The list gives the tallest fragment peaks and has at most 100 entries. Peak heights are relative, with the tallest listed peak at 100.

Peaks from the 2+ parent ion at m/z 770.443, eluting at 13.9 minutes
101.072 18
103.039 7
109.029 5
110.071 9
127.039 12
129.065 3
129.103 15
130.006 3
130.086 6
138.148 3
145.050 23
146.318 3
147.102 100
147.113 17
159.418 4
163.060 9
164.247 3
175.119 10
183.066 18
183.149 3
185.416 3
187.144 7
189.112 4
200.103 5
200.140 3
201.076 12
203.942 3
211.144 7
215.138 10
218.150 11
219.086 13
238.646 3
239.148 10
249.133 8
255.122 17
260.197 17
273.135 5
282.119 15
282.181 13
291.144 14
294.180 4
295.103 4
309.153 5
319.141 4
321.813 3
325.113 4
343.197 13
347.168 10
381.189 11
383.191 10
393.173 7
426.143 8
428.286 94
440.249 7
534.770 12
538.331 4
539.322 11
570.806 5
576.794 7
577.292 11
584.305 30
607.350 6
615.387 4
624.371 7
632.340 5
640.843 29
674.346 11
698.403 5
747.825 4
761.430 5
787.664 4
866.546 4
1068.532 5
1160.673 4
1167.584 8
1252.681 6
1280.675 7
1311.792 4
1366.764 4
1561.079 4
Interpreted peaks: 147.113 -> y1 +K, 260.197 -> y2 +I, 866.546 -> y8, 282.119 -> b3 +GSH, 381.189 -> b4 +V, 674.346 -> b6 +HR, 1068.532 -> b10, 534.770 -> b10^2+, 1167.584 -> b11 +V, 584.305 -> b11^2+, 1280.675 -> b12 +L, 640.843 -> b12^2+, 129.103 -> y1-H2O, 130.086 -> y1-NH3, 632.340 -> b12-NH3^2+, 761.430 -> precursor-H2O^2+, 110.071 -> imm(H)
Peptide call: GSHVHRPPAEVLIK
P(correct): 0.99
PTMs: none; Backbone bonds with an ion: 7 of 13; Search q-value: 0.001; Order not fixed by the main ion series: G1-H3, H5-R6, P7-E10

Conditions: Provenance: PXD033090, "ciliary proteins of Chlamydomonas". The material is from Chlamydomonas reinhardtii. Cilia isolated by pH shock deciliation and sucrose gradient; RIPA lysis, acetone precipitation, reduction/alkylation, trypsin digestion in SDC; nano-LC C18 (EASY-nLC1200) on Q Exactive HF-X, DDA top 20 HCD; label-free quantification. Sample details: strain: 21gr (CC-1690, mt+); genotype: wild type; material: cilia. The peptides come from proteins digested with trypsin. Fragmentation = HCD.